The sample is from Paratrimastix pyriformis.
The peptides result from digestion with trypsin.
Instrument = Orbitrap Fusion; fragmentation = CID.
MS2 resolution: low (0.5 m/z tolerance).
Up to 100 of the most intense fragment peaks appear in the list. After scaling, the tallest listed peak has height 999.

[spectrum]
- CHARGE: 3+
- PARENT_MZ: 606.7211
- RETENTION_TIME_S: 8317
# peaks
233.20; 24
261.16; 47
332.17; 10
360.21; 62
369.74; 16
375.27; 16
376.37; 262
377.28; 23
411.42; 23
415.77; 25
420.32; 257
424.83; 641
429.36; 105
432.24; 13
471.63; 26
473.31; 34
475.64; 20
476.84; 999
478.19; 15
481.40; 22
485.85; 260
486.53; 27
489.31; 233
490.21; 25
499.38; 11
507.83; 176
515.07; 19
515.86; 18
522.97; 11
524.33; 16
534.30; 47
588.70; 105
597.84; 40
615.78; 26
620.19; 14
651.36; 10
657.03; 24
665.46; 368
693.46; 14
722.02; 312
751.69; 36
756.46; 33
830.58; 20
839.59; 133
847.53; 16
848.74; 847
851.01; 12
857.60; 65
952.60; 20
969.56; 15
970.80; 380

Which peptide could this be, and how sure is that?
[TMT6plex]-GIVGTVTIPYVLK[TMT6plex] (high)

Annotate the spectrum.
376.37 (y1), 377.28 (y1 13C), 420.32 (b7-H2O²⁺), 424.83 (y5²⁺), 429.36 (b7²⁺), 476.84 (b8-H2O²⁺), 485.85 (b8²⁺), 489.31 (y2), 490.21 (y2 13C), 588.70 (y3), 665.46 (b11²⁺), 722.02 (b12²⁺), 751.69 (y4), 756.46 (b6), 839.59 (b7-H2O), 848.74 (y5), 857.60 (b7), 970.80 (b8)

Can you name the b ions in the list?
b6, b7, b8, b11 and b12.

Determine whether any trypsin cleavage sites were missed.
Zero.